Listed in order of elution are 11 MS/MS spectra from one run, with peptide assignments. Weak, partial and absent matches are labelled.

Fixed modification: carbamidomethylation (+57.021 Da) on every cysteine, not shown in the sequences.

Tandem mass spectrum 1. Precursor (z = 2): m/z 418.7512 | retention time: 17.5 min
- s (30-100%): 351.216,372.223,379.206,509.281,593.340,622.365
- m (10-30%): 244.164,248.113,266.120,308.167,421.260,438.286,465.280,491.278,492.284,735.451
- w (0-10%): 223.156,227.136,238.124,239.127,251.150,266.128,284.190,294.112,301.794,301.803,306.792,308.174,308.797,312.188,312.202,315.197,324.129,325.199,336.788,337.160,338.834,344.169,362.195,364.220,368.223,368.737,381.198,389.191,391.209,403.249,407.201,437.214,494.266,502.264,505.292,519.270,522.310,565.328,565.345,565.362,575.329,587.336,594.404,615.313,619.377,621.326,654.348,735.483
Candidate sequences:
1) TLLHGAPK (prob. 75%)
2) TILHGAPK (prob. 20%)
I/L variants: identical fragment masses.
Measured neutral mass: 835.488 Da
Assigned peaks, taking the likeliest candidate:
  622.37 y6
  509.28 y5
  372.22 y4
  379.21 internal-LHGA
  593.34 b6
  244.16 y2
  735.45 y7
  465.28 b4
  522.31 b5
  575.33 b6-H2O
  368.22 y7++
  315.20 y3
  251.15 internal-LH
  565.35 a6
  223.16 internal-LH-CO
  227.14 y2-NH3

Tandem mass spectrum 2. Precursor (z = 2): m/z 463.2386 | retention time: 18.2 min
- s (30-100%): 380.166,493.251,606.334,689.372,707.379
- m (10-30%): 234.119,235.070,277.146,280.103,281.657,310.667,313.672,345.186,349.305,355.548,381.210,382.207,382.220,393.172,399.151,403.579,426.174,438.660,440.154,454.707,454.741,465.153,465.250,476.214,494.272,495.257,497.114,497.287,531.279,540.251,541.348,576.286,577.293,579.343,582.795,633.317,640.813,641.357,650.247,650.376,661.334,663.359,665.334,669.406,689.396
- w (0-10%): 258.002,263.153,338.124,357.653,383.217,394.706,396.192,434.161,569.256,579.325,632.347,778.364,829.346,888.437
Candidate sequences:
1) LHGGQLTAE (prob. 45%)
Measured neutral mass: 924.463 Da
Assigned peaks:
  493.25 b5
  689.37 b7-H2O
  606.33 b6
  707.38 b7
  380.17 internal-HGGQ
  345.19 b7-H2O++

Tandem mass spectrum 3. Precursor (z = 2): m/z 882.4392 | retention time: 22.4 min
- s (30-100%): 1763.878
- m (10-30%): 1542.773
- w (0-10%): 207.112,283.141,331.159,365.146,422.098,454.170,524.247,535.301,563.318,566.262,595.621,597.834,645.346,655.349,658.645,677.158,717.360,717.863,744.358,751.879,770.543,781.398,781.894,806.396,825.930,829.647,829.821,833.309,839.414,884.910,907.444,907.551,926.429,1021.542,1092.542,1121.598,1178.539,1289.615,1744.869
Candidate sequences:
1) DKSPNTTITQ(deam)NSLTSR (prob. 45%)
2) DKSPNTTITQN(deam)SLTSR (prob. 40%)
Too few site-determining ions to place the modification firmly.
Measured neutral mass: 1762.864 Da
Assigned peaks, taking the likeliest candidate:
  1763.88 precursor
  907.44 y8
  717.36 y13++
  1121.60 y10
  563.32 y5
  331.16 b3
  744.36 b7
  524.25 b5-H2O
  839.41 b8-H2O
  751.88 b14++
  806.40 y7

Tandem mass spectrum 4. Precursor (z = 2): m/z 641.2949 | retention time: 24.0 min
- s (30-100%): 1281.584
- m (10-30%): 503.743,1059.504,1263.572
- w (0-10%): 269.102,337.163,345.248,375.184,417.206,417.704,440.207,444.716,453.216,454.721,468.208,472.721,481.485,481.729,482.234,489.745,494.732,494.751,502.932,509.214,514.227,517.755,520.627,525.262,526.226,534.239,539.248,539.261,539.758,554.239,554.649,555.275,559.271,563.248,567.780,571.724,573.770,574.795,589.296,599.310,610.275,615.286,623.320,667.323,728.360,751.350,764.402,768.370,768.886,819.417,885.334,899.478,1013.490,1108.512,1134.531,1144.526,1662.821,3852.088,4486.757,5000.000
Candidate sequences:
1) HMDGLLTHTAGE (prob. 99%)
Measured neutral mass: 1280.575 Da
Assigned peaks:
  1281.58 precursor
  503.74 b9++
  1059.50 b10-H2O
  1134.53 b11
  453.22 b8++
  554.24 b5
  768.37 b7
  514.23 y5
  567.78 b11++
  667.32 b6
  1144.53 y11
  494.73 b9-H2O++
  728.36 y7
  269.10 b2
  1013.49 y10
  539.26 b10++

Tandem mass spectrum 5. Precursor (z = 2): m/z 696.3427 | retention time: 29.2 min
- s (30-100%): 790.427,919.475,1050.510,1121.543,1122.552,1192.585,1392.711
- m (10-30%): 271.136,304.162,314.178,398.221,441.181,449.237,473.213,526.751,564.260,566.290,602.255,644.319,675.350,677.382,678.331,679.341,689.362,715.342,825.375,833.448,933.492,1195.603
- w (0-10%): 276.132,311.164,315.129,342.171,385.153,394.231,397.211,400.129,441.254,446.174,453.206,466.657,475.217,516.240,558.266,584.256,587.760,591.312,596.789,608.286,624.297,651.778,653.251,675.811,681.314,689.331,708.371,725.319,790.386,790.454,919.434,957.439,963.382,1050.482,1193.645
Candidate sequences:
1) AQAAMQ(deam)LIDSGSAK (prob. 99%)
Measured neutral mass: 1390.671 Da
Assigned peaks:
  1050.51 y10
  790.43 y8
  919.48 y9
  1192.59 y12
  1121.54 y11
  1122.55 y11 M+1
  271.14 b3
  564.26 y6
  602.26 b6
  449.24 y5
  473.21 b5
  715.34 b7
  314.18 a4
  584.26 b6-H2O
  342.17 b4
  596.79 y12++

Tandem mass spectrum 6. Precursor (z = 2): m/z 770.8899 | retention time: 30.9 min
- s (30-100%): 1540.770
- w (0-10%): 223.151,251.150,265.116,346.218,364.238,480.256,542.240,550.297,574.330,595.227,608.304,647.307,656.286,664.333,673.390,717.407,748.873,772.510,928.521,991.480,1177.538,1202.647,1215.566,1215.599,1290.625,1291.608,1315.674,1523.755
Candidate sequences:
1) HILADNCAMQLVR (prob. 90%)
Measured neutral mass: 1539.765 Da
Assigned peaks:
  1540.77 precursor
  1290.63 y11
  1177.54 y10
  251.15 b2
  223.15 a2
  550.30 b5
  717.41 y6
  991.48 y8
  664.33 b6
  364.24 b3
  647.31 b6-NH3

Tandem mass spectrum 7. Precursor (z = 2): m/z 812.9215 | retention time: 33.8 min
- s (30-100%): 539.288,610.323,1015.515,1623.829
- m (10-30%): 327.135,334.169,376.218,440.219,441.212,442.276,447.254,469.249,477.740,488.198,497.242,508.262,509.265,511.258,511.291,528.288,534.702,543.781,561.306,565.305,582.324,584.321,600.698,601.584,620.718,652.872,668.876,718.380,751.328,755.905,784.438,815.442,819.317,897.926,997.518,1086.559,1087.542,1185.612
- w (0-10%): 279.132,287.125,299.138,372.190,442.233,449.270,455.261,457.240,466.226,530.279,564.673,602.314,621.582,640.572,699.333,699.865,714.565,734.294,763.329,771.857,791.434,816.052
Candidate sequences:
1) YYIVAPAEASSNLAR (prob. 80%)
Measured neutral mass: 1623.828 Da
Assigned peaks:
  1015.52 y10
  610.32 b5
  539.29 b4
  511.29 a4
  1086.56 y11
  440.22 b3
  543.78 y11++
  1185.61 y12
  327.14 b2
  508.26 y10++
  718.38 y7
  997.52 y10-H2O
  299.14 a2

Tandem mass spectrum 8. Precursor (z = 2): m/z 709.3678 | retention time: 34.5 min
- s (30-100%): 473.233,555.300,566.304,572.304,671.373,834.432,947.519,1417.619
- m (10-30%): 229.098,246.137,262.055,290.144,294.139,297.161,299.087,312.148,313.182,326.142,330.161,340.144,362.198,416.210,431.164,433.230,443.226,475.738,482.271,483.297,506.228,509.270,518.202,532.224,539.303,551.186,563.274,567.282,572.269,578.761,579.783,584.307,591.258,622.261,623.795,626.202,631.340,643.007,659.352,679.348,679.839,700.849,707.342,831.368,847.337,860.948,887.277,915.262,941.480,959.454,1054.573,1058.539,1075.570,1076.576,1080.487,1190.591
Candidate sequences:
1) GGLDQIYVVGPDGK (prob. 99%)
Measured neutral mass: 1416.721 Da
Assigned peaks:
  834.43 y8
  473.23 y5
  671.37 y7
  572.30 y6
  947.52 y9
  566.30 b6-H2O
  567.28 b6-NH3
  1190.59 y11
  1076.58 y10 M+1
  1075.57 y10
  700.85 precursor-NH3++
  584.31 b6
  416.21 y4
  1058.54 y10-NH3

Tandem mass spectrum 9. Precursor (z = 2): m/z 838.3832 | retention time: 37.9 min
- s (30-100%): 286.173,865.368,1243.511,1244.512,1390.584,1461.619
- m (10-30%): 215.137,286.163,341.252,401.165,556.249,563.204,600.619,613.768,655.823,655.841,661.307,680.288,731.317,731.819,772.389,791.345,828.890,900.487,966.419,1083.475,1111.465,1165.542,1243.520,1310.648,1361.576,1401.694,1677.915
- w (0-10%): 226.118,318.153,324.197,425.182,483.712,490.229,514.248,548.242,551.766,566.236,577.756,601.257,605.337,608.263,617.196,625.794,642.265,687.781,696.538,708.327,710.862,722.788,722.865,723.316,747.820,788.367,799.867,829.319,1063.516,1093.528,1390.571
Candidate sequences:
1) RYDDTVDTYNFAPV (prob. 75%)
Measured neutral mass: 1674.752 Da
Assigned peaks:
  1390.58 b11
  1461.62 b12
  286.17 y3
  865.37 b7
  1111.47 b9-H2O
  215.14 y2
  1243.52 b10
  731.82 b12++ M+1
  731.32 b12++
  966.42 b8
  425.18 internal-YNF
  483.71 b8++

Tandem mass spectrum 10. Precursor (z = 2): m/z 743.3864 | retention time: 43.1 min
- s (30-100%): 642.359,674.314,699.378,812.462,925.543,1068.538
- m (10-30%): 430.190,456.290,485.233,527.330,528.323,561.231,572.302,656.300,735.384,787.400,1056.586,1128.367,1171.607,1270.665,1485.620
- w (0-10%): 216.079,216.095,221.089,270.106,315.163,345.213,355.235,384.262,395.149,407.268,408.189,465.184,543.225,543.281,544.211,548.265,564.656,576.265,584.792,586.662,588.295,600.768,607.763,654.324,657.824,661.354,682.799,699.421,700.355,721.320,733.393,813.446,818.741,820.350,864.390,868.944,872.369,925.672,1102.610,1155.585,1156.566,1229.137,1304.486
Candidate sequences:
1) SQVDMLLGDAPIAR (prob. 99%)
Measured neutral mass: 1484.758 Da
Assigned peaks:
  812.46 y8
  699.38 y7
  925.54 y9
  642.36 y6
  674.31 b6
  527.33 y5
  1270.67 y12
  430.19 b4
  561.23 b5
  456.29 y4
  1171.61 y11
  787.40 b7
  656.30 b6-H2O
  1056.59 y10
  216.10 b2
  543.23 b5-H2O
  315.16 b3
  544.21 b5-NH3

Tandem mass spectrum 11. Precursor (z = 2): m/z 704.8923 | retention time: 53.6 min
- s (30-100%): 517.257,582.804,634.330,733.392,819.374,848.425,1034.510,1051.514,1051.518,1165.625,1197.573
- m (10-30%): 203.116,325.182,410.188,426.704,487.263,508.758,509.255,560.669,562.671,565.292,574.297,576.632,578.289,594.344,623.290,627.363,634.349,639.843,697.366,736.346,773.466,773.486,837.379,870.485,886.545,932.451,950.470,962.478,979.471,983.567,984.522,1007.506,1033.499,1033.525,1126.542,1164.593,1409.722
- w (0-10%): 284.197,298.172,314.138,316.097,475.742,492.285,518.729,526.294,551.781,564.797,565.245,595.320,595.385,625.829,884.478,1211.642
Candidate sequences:
1) AGAHGDINTITLLL (prob. 65%)
Measured neutral mass: 1407.770 Da
Assigned peaks:
  1034.51 b11-NH3
  517.26 b11-H2O++
  582.80 b12++
  819.37 b9-H2O
  1051.52 b11
  574.30 b12-NH3++
  950.47 b10
  1033.50 b11-H2O
  837.38 b9
  736.35 b8
  932.45 b10-H2O
  1164.59 b12
  410.19 b9-H2O++
  475.74 b10++

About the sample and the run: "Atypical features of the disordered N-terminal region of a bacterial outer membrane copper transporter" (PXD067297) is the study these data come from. The material is from Caulobacter vibrioides NA1000. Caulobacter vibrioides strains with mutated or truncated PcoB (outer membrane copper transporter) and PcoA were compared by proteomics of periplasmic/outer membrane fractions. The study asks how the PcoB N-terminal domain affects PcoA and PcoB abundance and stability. Experimental condition: strain: NA1000; medium: PYE. The digest was prepared with trypsin. The instrument in this experiment was timsTOF Pro.